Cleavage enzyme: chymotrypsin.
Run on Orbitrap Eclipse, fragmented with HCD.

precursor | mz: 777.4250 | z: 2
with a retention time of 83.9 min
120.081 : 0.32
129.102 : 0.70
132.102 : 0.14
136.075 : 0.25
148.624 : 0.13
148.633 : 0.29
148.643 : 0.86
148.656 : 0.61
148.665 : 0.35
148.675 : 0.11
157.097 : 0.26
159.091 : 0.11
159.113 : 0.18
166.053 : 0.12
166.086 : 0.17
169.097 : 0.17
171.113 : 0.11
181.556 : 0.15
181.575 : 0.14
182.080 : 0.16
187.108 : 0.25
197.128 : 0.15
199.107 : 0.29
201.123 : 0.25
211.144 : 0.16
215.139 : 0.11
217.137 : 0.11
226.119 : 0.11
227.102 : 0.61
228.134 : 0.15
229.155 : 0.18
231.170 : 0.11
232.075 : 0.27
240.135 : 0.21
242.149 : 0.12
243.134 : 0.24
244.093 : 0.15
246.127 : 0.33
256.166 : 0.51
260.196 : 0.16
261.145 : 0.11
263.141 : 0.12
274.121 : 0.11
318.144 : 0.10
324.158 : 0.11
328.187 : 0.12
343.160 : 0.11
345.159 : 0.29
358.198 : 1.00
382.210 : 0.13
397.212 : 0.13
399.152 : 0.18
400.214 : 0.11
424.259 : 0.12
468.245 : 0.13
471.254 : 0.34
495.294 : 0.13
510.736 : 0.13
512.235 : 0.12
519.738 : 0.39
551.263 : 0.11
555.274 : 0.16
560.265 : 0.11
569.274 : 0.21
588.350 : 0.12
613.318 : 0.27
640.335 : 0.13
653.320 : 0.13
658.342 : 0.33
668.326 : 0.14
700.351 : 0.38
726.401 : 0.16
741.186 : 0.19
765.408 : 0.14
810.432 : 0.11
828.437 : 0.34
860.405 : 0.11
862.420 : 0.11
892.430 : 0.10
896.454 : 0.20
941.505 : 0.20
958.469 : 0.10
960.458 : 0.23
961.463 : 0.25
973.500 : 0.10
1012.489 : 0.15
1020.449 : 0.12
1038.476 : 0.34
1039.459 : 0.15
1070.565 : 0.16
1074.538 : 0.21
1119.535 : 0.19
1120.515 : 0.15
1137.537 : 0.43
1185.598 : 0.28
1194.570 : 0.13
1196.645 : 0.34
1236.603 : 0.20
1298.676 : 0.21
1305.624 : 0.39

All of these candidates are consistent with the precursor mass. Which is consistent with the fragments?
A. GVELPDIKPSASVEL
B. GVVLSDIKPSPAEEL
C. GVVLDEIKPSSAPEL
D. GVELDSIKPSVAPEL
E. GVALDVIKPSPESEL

Selected: C, GVVLDEIKPSSAPEL. Count the b and y ions that match: 3 for A, 6 for B, 13 for C, 5 for D and 4 for E.

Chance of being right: 99%
Ion assignments:
- 129.102: a2
- 132.102: y1
- 157.097: b2
- 243.134: y2-H2O
- 256.166: b3
- 261.145: y2
- 328.187: int VLD
- 343.160: int PSSA
- 358.198: y3
- 613.318: b6
- 700.351: y7
- 726.401: b7
- 810.432: y8-H2O
- 828.437: y8
- 1070.565: y10
- 1185.598: y11
- 1196.645: b12
- 1298.676: y12